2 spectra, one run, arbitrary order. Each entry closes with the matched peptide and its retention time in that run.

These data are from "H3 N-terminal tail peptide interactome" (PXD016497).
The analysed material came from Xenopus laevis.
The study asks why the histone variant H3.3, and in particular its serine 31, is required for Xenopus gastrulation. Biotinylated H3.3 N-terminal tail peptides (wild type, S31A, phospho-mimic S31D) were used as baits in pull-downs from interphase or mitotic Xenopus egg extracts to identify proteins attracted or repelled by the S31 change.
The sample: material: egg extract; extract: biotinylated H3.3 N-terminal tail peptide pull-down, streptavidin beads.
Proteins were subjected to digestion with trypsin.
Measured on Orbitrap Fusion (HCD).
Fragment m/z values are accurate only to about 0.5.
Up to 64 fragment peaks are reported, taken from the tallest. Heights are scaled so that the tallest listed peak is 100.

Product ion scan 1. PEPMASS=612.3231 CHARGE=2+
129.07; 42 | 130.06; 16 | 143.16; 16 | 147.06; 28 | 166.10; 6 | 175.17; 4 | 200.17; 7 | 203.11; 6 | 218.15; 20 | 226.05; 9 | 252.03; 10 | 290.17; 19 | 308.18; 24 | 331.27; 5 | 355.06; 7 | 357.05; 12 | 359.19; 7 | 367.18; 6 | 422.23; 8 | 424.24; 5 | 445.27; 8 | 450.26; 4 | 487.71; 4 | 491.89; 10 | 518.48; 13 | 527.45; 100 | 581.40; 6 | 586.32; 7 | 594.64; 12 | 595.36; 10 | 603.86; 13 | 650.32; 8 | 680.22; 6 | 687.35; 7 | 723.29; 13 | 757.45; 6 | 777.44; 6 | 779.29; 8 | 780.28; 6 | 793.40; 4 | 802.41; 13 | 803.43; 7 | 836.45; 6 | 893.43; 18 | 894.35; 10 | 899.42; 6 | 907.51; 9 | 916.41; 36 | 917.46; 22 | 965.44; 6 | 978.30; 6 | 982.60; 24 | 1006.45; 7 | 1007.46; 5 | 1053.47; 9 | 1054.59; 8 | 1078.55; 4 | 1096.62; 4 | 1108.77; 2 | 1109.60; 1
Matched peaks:
- 147.06: y1+ +K
- 218.15: y2+ +A
- 331.27: y3+ +L
- 445.27: y4+ +N
- 687.35: y6+ +LE
- 802.41: y7+ +D
- 916.41: y8+ +N
- 1053.47: y9+ +H
- 527.45: y9++
- 308.18: b3+ +GIH
- 422.23: b4+ +N
- 650.32: b6+ +DL
- 779.29: b7+ +E
- 893.43: b8+ +N
- 1006.45: b9+ +L
- 129.07: y1-H2O+
- 200.17: y2-H2O+
- 899.42: y8-NH3+
- 518.48: y9-H2O++
- 290.17: b3-H2O+
- 143.16: a2+
- 803.43: y7+ 13C
- 894.35: b8+ 13C
- 917.46: y8+ 13C
- 1007.46: b9+ 13C
Peptide candidates:
1. GIHNDLENLAK - very high
Retention time: 35.0 min

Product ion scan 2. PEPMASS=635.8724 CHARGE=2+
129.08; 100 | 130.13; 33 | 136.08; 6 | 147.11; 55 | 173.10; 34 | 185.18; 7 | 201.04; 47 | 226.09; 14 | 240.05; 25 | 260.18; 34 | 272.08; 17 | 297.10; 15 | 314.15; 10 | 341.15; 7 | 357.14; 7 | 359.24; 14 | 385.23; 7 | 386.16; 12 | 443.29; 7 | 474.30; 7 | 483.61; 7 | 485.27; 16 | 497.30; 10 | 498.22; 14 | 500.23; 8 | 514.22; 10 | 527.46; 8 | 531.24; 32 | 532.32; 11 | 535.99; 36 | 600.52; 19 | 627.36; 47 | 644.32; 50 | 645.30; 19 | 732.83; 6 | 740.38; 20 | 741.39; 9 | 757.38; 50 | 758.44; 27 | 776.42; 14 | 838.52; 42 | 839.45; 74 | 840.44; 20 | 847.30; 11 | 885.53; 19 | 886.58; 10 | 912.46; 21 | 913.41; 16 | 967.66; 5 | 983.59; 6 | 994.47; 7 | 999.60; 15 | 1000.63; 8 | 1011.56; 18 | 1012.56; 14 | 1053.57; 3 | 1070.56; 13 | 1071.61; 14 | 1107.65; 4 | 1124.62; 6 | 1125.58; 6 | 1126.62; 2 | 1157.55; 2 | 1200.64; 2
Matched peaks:
- 147.11: y1+ +K
- 260.18: y2+ +I
- 359.24: y3+ +V
- 474.30: y4+ +D
- 531.24: y5+ +G
- 644.32: y6+ +L
- 757.38: y7+ +I
- 885.53: y8+ +K
- 443.29: y8++
- 999.60: y9+ +N
- 500.23: y9++
- 1070.56: y10+ +A
- 535.99: y10++
- 600.52: y11++ +E
- 201.04: b2+ +AE
- 272.08: b3+ +A
- 386.16: b4+ +N
- 514.22: b5+ +K
- 740.38: b7+ +IL
- 912.46: b9+ +GD
- 1011.56: b10+ +V
- 1124.62: b11+ +I
- 129.08: y1-H2O+
- 341.15: y3-H2O+
- 1053.57: y10-NH3+
- 994.47: b10-NH3+
- 1107.65: b11-NH3+
- 173.10: a2+
- 983.59: a10+
- 497.30: b5-NH3+ or b10-H2O++
- 532.32: y5+ 13C
- 645.30: y6+ 13C
- 741.39: b7+ 13C
- 758.44: y7+ 13C
- 886.58: y8+ 13C
- 913.41: b9+ 13C
- 1000.63: y9+ 13C
- 1012.56: b10+ 13C
Peptide candidates:
1. AEANKILGDVIK - very high
Retention time: 51.3 min